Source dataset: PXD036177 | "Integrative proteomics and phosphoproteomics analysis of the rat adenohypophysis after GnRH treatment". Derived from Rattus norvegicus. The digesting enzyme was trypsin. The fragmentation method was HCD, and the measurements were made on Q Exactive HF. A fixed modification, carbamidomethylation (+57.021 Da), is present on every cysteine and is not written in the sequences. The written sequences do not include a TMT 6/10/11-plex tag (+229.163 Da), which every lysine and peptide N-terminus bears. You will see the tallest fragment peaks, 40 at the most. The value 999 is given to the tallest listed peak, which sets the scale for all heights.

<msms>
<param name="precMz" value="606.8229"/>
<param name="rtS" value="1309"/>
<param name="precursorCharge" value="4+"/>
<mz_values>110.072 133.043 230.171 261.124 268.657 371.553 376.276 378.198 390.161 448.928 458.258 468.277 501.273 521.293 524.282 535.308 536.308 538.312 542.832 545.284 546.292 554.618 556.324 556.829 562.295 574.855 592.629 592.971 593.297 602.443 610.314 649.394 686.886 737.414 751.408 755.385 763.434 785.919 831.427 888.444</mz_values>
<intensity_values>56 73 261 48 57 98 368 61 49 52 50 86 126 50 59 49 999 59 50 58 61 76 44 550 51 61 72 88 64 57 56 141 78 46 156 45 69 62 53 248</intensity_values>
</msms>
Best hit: THTGEKPYECNICK, 99%
PTMs: only the fixed ones | Chemical formula: C96[13C]12H173N24[15N]3O31S2 | Error: +3.3 ppm | Share of listed intensity explained: 79% | Bonds covered: 9 of 13 | Protein: Zinc finger and BTB domain-containing protein 7A (Zbtb7a, Q9QZ48) | Location: 397-410 | Protein's organism: Rattus norvegicus | Measured neutral mass: 2423.262 Da | Order not shown by the fragments: T1-H2, T3-E5, P7-Y8
Ion assignments: 110.072 [imm. H], 133.043 [imm. C(cam)], 230.171 [cleaved tag], 261.124 [internal-PY], 268.657 [y2 2+], 371.553 [b6 3+], 376.276 [y1], 378.198 [b5 2+], 458.258 [b8 3+], 468.277 [b2], 501.273 [b9 3+], 536.308 [y2], 554.618 [b10 3+], 556.829 [b6 2+], 592.629 [b11 3+], 649.394 [y3], 686.886 [b8 2+], 751.408 [b9 2+], 755.385 [b5], 763.434 [y4], 831.427 [b10 2+], 888.444 [b11 2+]